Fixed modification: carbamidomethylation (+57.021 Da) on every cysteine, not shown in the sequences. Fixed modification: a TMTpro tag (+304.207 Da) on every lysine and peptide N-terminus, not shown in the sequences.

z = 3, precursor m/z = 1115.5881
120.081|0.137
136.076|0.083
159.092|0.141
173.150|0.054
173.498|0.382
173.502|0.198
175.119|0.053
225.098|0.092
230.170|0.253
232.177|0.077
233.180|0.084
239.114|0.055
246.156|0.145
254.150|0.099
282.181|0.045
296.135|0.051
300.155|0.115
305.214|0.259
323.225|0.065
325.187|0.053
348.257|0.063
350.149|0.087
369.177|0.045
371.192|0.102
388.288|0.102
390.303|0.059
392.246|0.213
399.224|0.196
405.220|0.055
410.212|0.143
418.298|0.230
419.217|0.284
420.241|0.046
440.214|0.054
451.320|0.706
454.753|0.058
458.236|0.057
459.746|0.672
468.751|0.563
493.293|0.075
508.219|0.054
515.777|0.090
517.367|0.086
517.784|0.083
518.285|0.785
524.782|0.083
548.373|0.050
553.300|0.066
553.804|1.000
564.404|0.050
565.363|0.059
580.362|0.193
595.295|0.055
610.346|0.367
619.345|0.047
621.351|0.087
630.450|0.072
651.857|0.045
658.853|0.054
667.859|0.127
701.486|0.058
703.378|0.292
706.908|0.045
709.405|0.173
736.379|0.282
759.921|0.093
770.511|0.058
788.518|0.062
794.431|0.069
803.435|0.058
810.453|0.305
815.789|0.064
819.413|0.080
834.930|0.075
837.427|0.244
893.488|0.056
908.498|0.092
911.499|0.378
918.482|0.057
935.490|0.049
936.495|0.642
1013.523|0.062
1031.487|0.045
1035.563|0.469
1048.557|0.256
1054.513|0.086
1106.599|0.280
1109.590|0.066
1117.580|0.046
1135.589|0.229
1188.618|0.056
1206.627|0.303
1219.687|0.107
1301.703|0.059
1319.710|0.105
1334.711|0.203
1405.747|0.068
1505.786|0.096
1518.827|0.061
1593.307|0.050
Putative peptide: STQDTVVALDALSAYWIASHTTEEK
Certainty: 0.99
Modified residues: only the fixed ones | Molecular formula: C136[13C]14H236N32[15N]4O49 | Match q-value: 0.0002 | Order not fixed by the main ion series: S13-A14
Ion assignments: 451.32 [y1], 580.36 [y2], 709.41 [y3], 810.45 [y4], 911.50 [y5], 1048.56 [y6], 524.78 [y6 2+], 1135.59 [y7], 1206.63 [y8], 1319.71 [y9], 1505.79 [y10], 834.93 [y11 2+], 392.25 [b1], 493.29 [b2], 621.35 [b3], 736.38 [b4], 837.43 [b5], 936.50 [b6], 1035.56 [b7], 1106.60 [b8], 1219.69 [b9], 1334.71 [b10], 1405.75 [b11], 1518.83 [b12], 893.49 [y5-H2O], 515.78 [y6-H2O 2+], 1117.58 [y7-H2O], 1188.62 [y8-H2O], 1301.70 [y9-H2O], 819.41 [b5-H2O], 918.48 [b6-H2O], 908.50 [a6], 1109.59 [parent-H2O 3+], 225.10 [internal SH], 239.11 [internal HT], 296.14 [internal ASH], 300.16 [internal ALD], 350.15 [internal YW], 371.19 [internal ALDA], 399.22 [internal VALD], 458.24 [internal WIAS], 508.22 [internal SAYW], 136.08 [Imm-Y], 159.09 [Imm-W], 305.21 [whole tag]

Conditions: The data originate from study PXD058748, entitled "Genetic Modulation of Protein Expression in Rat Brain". The analysed material came from Rattus norvegicus. Proteolysis: trypsin. Acquired on Orbitrap Fusion with HCD.